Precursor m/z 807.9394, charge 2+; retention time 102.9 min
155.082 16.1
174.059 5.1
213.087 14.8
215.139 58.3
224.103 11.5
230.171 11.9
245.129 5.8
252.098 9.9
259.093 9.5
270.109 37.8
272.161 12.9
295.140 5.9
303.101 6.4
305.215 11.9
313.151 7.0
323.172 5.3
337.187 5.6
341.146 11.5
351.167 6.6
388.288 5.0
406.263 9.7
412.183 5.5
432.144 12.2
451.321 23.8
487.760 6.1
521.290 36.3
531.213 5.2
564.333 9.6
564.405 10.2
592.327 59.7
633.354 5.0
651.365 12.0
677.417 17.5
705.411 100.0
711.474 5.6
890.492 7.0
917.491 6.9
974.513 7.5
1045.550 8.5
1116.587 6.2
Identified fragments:
y2: 215.139
y3: 272.161
b1: 406.263
b2: 521.290
b3: 592.327
b4: 705.411
b6: 917.491
b7: 974.513
b8: 1045.550
b9: 1116.587
a3: 564.333
a4: 677.417
int(GP): 155.082
int(PD): 213.087
int(PDG): 270.109
int(PDGA): 341.146
int(PDGAA): 412.183
intact tag: 305.215
Leading candidate: [+304.2071]-TDALPDGAALNGPV
Conf.: 0.99
Modified residues: a TMTpro tag on the N-terminus
Molecular formula: C64[13C]7H116N16[15N]2O24
Calculated mass: 1613.8585 Da
Mass error: +3.5 ppm
Matched intensity: 70%
Backbone bonds with an ion: 10 of 13
Residues the ladder does not order: P5-D6, L10-N11, P13-V14

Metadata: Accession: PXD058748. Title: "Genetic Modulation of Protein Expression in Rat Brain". Taxon: Rattus norvegicus. Experimental condition: material: whole brain. Protein cleavage by trypsin. Instrument used: Orbitrap Fusion. Fragmentation used: HCD.